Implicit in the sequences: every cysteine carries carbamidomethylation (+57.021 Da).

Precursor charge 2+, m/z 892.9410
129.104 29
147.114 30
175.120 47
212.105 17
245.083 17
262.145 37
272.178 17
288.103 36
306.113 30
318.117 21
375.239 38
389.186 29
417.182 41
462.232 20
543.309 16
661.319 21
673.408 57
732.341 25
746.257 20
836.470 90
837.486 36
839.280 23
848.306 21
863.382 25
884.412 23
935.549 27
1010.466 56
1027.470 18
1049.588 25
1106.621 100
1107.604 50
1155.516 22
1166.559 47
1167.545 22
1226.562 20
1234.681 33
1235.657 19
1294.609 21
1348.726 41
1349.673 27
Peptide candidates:
#1 SSMMNQGNVYGQITVR	good, 90%
Mods: none; Calculated monoisotopic mass: 1783.8345 Da; Intensity explained: 42%; Cleavages seen: 10 of 15; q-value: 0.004; Neutral mass: 1783.867 Da; Cleavage: one end was not made by the enzyme; Residues whose order the peaks leave open: S1-M3, G11-I13, T14-V15
Peaks accounted for:
129.104 29 ?
147.114 30 ?
175.120 47 y1
212.105 17 ?
245.083 17 ?
262.145 37 ?
272.178 17 ?
288.103 36 b3-18
306.113 30 b3
318.117 21 ?
375.239 38 y3
389.186 29 ?
417.182 41 ?
462.232 20 ?
543.309 16 ?
661.319 21 ?
673.408 57 y6
732.341 25 ?
746.257 20 ?
836.470 90 y7
837.486 36 ?
839.280 23 ?
848.306 21 ?
863.382 25 ?
884.412 23 precursor-17^2
935.549 27 y8
1010.466 56 ?
1027.470 18 ?
1049.588 25 y9
1106.621 100 y10
1107.604 50 ?
1155.516 22 ?
1166.559 47 ?
1167.545 22 ?
1226.562 20 ?
1234.681 33 y11
1235.657 19 ?
1294.609 21 ?
1348.726 41 y12
1349.673 27 ?

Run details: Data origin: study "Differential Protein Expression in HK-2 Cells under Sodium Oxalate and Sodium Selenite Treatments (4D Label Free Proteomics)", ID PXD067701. The analysed material came from Homo sapiens. The sample: strain: HK-2; material: cells. Protease: trypsin. Run on Q Exactive, fragmented with HCD.